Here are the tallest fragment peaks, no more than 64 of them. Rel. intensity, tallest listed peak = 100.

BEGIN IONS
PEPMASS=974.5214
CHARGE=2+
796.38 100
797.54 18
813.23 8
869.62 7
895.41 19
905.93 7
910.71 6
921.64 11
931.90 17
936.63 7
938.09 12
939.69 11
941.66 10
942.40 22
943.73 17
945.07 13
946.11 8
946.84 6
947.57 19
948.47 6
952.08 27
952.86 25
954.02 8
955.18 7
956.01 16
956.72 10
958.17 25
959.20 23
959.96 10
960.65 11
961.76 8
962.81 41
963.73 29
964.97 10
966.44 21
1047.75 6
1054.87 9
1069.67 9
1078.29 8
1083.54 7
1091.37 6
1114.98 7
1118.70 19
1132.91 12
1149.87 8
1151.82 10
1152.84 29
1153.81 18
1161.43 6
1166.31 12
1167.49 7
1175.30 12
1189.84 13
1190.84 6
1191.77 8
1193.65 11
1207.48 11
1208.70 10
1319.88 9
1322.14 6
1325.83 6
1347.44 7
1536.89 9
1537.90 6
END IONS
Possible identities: unknown
Observed mass: 1947.028 Da

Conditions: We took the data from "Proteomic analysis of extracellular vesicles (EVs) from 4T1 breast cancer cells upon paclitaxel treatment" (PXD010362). The biological source of the sample is Mus musculus. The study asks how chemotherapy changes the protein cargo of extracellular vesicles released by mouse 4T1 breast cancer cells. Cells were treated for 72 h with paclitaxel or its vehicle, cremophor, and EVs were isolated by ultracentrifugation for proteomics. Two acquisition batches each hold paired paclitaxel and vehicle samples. Conditions of this sample: strain: 4T1; material: extracellular vesicles; treatment: paclitaxel; time: 72 h; medium: EV-depleted medium with 5% FBS. Which instrument? LTQ Orbitrap Elite. Low-resolution MS/MS; allow 0.5 m/z on fragment masses.